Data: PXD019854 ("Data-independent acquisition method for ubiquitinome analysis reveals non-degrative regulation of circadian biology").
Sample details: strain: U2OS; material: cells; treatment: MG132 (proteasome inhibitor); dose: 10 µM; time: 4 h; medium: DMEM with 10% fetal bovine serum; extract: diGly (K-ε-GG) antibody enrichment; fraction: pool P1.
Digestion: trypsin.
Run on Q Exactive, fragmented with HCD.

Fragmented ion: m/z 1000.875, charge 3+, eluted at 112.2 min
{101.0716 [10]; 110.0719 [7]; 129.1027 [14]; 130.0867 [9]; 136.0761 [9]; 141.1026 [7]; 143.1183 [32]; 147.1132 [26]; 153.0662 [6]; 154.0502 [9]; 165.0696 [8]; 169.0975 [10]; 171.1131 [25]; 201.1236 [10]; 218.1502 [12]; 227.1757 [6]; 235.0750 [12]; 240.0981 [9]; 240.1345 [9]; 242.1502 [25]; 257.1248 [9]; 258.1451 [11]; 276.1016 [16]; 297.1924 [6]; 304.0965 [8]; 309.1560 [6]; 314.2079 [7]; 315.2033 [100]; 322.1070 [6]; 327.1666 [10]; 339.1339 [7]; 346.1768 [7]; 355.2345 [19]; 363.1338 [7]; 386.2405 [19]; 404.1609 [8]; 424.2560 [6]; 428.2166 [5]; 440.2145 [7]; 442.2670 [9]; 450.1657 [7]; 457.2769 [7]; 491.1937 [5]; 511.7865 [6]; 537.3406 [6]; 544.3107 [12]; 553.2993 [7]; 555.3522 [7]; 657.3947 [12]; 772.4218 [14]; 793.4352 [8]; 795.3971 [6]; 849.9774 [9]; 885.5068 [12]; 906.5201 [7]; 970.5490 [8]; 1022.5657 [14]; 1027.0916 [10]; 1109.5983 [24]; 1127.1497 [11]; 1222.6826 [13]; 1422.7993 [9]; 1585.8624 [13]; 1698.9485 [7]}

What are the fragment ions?
y(1) +K 147.1132 | y(2) +A 218.1502 | y(3) +P 315.2033 | y(4) +A 386.2405 | y(5) +A 457.2769 | y(6) +S 544.3107 | y(7) +L 657.3947 | y(8) +D 772.4218 | y(9) +I 885.5068 | y(10) +H 1022.5657 | y(10)²⁺ 511.7865 | y(11) +S 1109.5983 | y(12) +L 1222.6826 | y(14) +SL 1422.7993 | y(15) +Y 1585.8624 | y(15)²⁺ 793.4352 | y(16) +I 1698.9485 | y(16)²⁺ 849.9774 | y(17)²⁺ +I 906.5201 | y(18)²⁺ +Q 970.5490 | y(19)²⁺ +L 1027.0916 | y(21)²⁺ +SL 1127.1497 | b(2) +GL 171.1131 | b(3) +S 258.1451 | y(1)-H2O 129.1027 | y(1)-NH3 130.0867 | y(2)-NH3 201.1236 | y(3)-H2O 297.1924 | b(3)-H2O 240.1345 | b(4)-H2O 327.1666 | b(5)-CH4SO 428.2166 | a(2) 143.1183 | int(AP-CO) 141.1026 | int(AP) 169.0975 | int(LL) 227.1757 | int(SM(ox)) 235.0750 | int(LQ) 242.1502 | int(QQ) 257.1248 | int(M(ox)Q) 276.1016 | int(SSM(ox)-H2O) 304.0965 | int(SLL) 314.2079 | int(SSM(ox)) 322.1070 | int(LLQ) 355.2345 | int(SM(ox)Q) 363.1338 | int(M(ox)QQ) 404.1609 | int(QSLL) 442.2670 | int(SSM(ox)Q) 450.1657 | int(SM(ox)QQ) 491.1937 | Q immonium 101.0716 | H immonium 110.0719 | Y immonium 136.0761

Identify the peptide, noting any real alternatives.
1. GLSSM(ox)QQSLLQIIYSLLSHIDLSAAPAK (very high)

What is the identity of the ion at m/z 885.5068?
m/z 885.5068 is assigned as y(9), that is, the last 9 residues (IDLSAAPAK), charge 1+.

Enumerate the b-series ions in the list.
b2 and b3.

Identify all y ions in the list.
y1, y2, y3, y4, y5, y6, y7, y8, y9, y10, y11, y12, y14, y15, y16, y17, y18, y19 and y21.